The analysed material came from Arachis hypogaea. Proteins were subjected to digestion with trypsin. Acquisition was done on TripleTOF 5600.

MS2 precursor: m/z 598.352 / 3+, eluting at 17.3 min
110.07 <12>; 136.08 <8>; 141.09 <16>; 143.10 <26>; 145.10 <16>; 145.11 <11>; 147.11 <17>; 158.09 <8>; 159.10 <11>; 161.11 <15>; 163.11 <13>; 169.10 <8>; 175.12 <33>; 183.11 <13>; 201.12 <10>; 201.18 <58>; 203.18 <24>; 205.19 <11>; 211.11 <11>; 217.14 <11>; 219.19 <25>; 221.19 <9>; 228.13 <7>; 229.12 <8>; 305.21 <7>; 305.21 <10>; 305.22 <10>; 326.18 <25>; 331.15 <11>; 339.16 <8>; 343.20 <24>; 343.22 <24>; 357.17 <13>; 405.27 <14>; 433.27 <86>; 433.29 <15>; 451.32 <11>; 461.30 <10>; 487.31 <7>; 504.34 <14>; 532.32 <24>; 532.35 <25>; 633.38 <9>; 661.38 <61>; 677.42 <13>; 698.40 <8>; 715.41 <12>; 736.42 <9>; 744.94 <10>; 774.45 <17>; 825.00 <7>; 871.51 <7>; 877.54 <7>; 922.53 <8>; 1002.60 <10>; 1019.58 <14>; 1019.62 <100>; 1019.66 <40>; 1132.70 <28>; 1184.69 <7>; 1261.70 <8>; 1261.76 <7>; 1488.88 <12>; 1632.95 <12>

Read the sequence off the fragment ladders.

The precursor ion at m/z 598.352 carries charge 3+, so its neutral mass is 1792.034 Da.

y series, reading in from the C-terminus, initial value water plus a proton (19.018):
y1 175.12: +156.10 = R
y3 343.20: +168.08 = possibly A + P
y(n) 1019.62: +676.42 = residues left unassigned
y(n) 1132.70: +113.08 = L/I
y(n) 1261.76: +129.06 = E
MH+ - last y ion: 531.28 = residues left unassigned

b series read N-terminus first; origin at a proton (1.007):
b1 433.27: +432.26 = Q with the terminal +304.21
b2 532.35: +99.08 = V
b3 661.38: +129.03 = E
b4 774.45: +113.07 = L/I
b5 871.51: +97.06 = P

Joining the ladders at b 871.51 and y 343.20: 579.34 = possibly K(+304.21) + M(+15.99)

Partial sequence: [iTRAQ8plex]-QVELP[579.34][168.08]R. Leu and Ile weigh the same, so both are written L.

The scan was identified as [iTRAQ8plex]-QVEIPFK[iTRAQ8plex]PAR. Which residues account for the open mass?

- FK[iTRAQ8plex]: calculated 579.369, observed 579.34
- PA: calculated 168.090, observed 168.08
Total: 1792.082 Da calculated, 1792.034 Da from the precursor.

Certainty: 0.99
Annotated peaks: 158.09 y(1)-17, 175.12 y(1), 305.21 whole tag, 326.18 y(3)-17, 343.20 y(3), 405.27 a(1), 433.27 b(1), 504.34 a(2), 532.35 b(2), 633.38 a(3), 661.38 b(3), 677.42 internal-PFK[iTRAQ8plex], 774.45 b(4), 871.51 b(5), 1002.60 y(6)-17, 1019.62 y(6), 1132.70 y(7), 1261.76 y(8)